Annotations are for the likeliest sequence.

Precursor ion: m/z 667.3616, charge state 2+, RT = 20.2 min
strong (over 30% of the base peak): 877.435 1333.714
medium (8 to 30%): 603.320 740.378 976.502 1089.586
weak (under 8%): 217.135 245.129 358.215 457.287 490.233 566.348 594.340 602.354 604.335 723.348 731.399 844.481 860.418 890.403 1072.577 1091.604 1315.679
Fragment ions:
- y_4, 490.233
- y_5 +L, 603.320
- y_6 +H, 740.378
- y_7 +H, 877.435
- y_8 +V, 976.502
- y_9 +I, 1089.586
- b_2 +MI, 245.129
- b_3 +I, 358.215
- b_4 +V, 457.287
- b_5 +H, 594.340
- b_6 +H, 731.399
- b_7 +L, 844.481
- b_9 +NN, 1072.577
- y_6-NH3, 723.348
- y_7-NH3, 860.418
- a_2, 217.135
- a_5, 566.348
- parent, 1333.714
Match: MIIVHHLNNSR - 99%
Modified residues: none
Formula: C57H96N20O15S
Calculated monoisotopic mass: 1332.7085 Da
Explained intensity: 96%
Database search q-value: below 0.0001
Source protein: glutathione transferase (CCNA_02936, A0A0H3CAC6)
Location: 1-11
Taxon: Caulobacter vibrioides
Measured neutral mass: 1332.709 Da

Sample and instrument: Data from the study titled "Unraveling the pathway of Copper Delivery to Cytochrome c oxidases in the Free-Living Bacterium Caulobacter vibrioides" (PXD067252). The sample is from Caulobacter vibrioides NA1000. Cleaved with trypsin. MS/MS acquired on timsTOF Pro.